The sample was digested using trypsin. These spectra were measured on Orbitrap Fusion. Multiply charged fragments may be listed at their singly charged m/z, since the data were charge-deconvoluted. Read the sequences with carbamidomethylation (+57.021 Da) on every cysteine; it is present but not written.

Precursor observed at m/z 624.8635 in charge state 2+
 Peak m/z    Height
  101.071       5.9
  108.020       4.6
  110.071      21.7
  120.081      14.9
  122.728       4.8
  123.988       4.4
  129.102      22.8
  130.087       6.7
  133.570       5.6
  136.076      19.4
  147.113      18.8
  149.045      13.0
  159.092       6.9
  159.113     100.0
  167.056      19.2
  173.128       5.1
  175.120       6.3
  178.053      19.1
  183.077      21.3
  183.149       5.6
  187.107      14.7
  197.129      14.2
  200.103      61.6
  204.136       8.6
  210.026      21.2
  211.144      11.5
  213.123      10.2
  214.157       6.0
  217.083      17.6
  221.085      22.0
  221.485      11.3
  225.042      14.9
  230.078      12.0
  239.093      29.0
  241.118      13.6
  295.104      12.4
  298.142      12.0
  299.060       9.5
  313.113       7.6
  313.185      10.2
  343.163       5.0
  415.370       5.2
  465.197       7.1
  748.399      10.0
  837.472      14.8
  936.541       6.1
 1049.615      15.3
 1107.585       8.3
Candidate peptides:
- AQLVDSYVLLK (high)
PTMs: none | Calculated monoisotopic mass: 1247.7125 Da | Error: -0.1 ppm | Bond coverage: 4 of 10
Interpreted peaks: 147.113 [y_1]; 837.472 [y_7]; 936.541 [y_8]; 1049.615 [y_9]; 200.103 [b_2]; 313.185 [b_3]; 129.102 [y_1-H2O]; 130.087 [y_1-NH3]; 183.077 [b_2-NH3]; 465.197 [int VDSY]; 101.071 [imm(Q)]; 136.076 [imm(Y)]